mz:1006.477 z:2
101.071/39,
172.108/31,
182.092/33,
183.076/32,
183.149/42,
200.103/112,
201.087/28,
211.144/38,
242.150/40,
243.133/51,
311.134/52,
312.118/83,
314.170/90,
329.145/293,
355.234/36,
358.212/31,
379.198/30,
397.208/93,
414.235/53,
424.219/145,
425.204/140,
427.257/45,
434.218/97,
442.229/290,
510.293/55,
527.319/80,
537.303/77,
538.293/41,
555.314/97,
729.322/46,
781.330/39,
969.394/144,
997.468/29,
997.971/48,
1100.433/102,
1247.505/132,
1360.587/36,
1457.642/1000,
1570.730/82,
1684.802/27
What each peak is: {"a1": 101.071, "a2": 172.108, "b2-H2O": 182.092, "b2-NH3": 183.076, "int. LP-CO": 183.149, "b2": 200.103, "int. AE": 201.087, "int. LP": 211.144, "int. EL": 243.133, "b3-H2O": 311.134, "b3-NH3": 312.118, "int. AEL": 314.170, "b3": 329.145, "int. PIF": 358.212, "a4": 414.235, "b4-H2O": 424.219, "b4-NH3": 425.204, "int. AELL": 427.257, "y3": 434.218, "b4": 442.229, "a5": 527.319, "b5-H2O": 537.303, "b5": 555.314, "y12 2+": 729.322, "y6": 781.330, "y8": 969.394, "parent-H2O 2+": 997.468, "parent-NH3 2+": 997.971, "y9": 1100.433, "y10": 1247.505, "y11": 1360.587, "y12": 1457.642, "y13": 1570.730}
Call: QAELLPIFMGMMTDMQR [firm]
Modifications: none | Theoretical neutral mass: 2010.9399 Da | Share of listed intensity explained: 92% | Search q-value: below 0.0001 | Protein: Mucin-associated surface protein (MASP) (Amuc_0866, B2UQG4) | Location: 120-136 | Taxon: Akkermansia muciniphila | Measured neutral mass: 2010.939 Da

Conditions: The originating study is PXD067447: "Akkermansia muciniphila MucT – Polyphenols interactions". Derived from Akkermansia muciniphila ATCC BAA-835. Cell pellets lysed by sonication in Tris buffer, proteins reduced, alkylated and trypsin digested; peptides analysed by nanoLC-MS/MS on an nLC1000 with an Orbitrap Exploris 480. Experimental condition: strain: MucT (ATCC BAA-835); material: cells; medium: basal medium; treatment: vehicle control; time: 21 h. Digested with trypsin. Acquisition details: instrument Orbitrap Exploris 480, fragmentation HCD.